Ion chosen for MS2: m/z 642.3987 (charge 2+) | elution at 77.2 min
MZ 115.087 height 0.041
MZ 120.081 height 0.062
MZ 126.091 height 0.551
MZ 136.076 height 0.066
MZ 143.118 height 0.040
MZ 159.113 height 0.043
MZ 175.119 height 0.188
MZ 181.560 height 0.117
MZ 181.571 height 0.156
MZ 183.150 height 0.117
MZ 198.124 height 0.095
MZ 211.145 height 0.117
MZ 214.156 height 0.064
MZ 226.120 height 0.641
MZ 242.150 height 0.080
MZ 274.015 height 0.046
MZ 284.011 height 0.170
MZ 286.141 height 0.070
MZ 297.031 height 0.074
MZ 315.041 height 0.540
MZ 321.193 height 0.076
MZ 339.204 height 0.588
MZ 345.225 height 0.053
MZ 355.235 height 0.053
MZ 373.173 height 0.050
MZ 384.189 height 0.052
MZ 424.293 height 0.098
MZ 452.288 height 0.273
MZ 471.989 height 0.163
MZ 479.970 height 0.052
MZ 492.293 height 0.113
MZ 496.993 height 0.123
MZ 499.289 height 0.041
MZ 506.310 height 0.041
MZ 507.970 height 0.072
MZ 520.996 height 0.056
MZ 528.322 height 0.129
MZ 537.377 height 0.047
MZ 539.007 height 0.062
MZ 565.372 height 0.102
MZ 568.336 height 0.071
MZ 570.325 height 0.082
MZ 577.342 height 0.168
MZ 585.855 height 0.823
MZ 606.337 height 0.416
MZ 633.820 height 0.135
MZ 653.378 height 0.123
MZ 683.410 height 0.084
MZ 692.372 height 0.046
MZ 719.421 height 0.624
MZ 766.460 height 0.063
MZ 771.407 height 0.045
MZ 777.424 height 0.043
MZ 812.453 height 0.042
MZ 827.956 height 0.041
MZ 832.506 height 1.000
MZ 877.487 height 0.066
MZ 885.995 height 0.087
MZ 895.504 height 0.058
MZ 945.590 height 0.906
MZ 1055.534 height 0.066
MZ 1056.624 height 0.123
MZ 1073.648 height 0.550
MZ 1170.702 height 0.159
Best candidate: IPQILLNFK(+42.01)R, probability 99%
PTMs: acetylation on K9
Molecular formula: C61H102N16O14
Calculated monoisotopic mass: 1282.7761 Da
Intensity explained: 72%
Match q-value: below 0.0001
Taxon: Saccharomyces cerevisiae
Interpreted peaks:
MZ 115.087 height 0.041 id ?
MZ 120.081 height 0.062 id Imm-F
MZ 126.091 height 0.551 id Imm-K(ac)-NH3
MZ 136.076 height 0.066 id ?
MZ 143.118 height 0.040 id Imm-K(ac)
MZ 159.113 height 0.043 id ?
MZ 175.119 height 0.188 id y1
MZ 181.560 height 0.117 id ?
MZ 181.571 height 0.156 id ?
MZ 183.150 height 0.117 id a2
MZ 198.124 height 0.095 id internal PQ-CO
MZ 211.145 height 0.117 id b2
MZ 214.156 height 0.064 id internal QI-CO
MZ 226.120 height 0.641 id internal PQ
MZ 242.150 height 0.080 id internal QI
MZ 274.015 height 0.046 id ?
MZ 284.011 height 0.170 id ?
MZ 286.141 height 0.070 id ?
MZ 297.031 height 0.074 id ?
MZ 315.041 height 0.540 id ?
MZ 321.193 height 0.076 id b3-H2O
MZ 339.204 height 0.588 id b3
MZ 345.225 height 0.053 id y2
MZ 355.235 height 0.053 id internal QIL
MZ 373.173 height 0.050 id ?
MZ 384.189 height 0.052 id ?
MZ 424.293 height 0.098 id a4
MZ 452.288 height 0.273 id b4
MZ 471.989 height 0.163 id ?
MZ 479.970 height 0.052 id ?
MZ 492.293 height 0.113 id y3
MZ 496.993 height 0.123 id ?
MZ 499.289 height 0.041 id ?
MZ 506.310 height 0.041 id ?
MZ 507.970 height 0.072 id ?
MZ 520.996 height 0.056 id ?
MZ 528.322 height 0.129 id ?
MZ 537.377 height 0.047 id a5
MZ 539.007 height 0.062 id ?
MZ 565.372 height 0.102 id b5
MZ 568.336 height 0.071 id ?
MZ 570.325 height 0.082 id ?
MZ 577.342 height 0.168 id y9-NH3++
MZ 585.855 height 0.823 id y9++
MZ 606.337 height 0.416 id y4
MZ 633.820 height 0.135 id ?
MZ 653.378 height 0.123 id ?
MZ 683.410 height 0.084 id ?
MZ 692.372 height 0.046 id ?
MZ 719.421 height 0.624 id y5
MZ 766.460 height 0.063 id ?
MZ 771.407 height 0.045 id ?
MZ 777.424 height 0.043 id ?
MZ 812.453 height 0.042 id ?
MZ 827.956 height 0.041 id ?
MZ 832.506 height 1.000 id y6
MZ 877.487 height 0.066 id ?
MZ 885.995 height 0.087 id ?
MZ 895.504 height 0.058 id ?
MZ 945.590 height 0.906 id y7
MZ 1055.534 height 0.066 id ?
MZ 1056.624 height 0.123 id y8-NH3
MZ 1073.648 height 0.550 id y8
MZ 1170.702 height 0.159 id y9
Probable second peptide in the scan: QTC(+57.02)EIFAFLR (2+, m/z 642.83): y4 506.310, y5 653.378, y6 766.460, y7 895.504, y8 1055.534

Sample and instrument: Taxonomy: Saccharomyces cerevisiae. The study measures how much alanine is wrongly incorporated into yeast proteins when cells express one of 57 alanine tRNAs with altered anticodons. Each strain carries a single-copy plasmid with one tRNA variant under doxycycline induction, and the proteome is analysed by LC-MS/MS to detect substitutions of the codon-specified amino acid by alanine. Experimental condition: material: cells; medium: medium lacking leucine and uracil. Enzymatic digestion was performed using trypsin. The instrument was Orbitrap Eclipse, and the fragmentation method was HCD.